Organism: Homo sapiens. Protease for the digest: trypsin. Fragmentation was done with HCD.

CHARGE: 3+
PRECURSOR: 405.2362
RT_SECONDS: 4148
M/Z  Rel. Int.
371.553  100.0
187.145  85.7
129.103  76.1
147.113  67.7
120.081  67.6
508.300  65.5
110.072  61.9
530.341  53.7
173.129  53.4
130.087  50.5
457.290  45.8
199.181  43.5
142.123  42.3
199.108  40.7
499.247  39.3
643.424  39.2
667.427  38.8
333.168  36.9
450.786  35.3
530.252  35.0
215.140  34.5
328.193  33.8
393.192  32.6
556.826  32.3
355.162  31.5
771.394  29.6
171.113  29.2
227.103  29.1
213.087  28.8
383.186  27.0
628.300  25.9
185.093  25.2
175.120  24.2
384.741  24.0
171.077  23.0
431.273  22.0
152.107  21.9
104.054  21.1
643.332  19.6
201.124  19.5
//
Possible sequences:
1. TPDGSLLVRQK (secure, 99%)
Formula: C52H92N16O17
Precursor error: +3.4 ppm
Cleavages seen: 7 of 10
Protein match: IgGFc-binding protein (FCGBP, Q9Y6R7)
Residues: 5333-5343
Measured neutral mass: 1212.687 Da
Order not fixed by the main ion series: G4-L6, R9-Q10
Annotation: 129.103 = y1-H2O; 130.087 = y1-NH3; 147.113 = y1; 171.113 = a2; 199.108 = b2; 371.553 = y10³⁺; 431.273 = y3; 450.786 = y8²⁺; 508.300 = y9²⁺; 530.341 = y4; 556.826 = y10²⁺; 643.424 = y5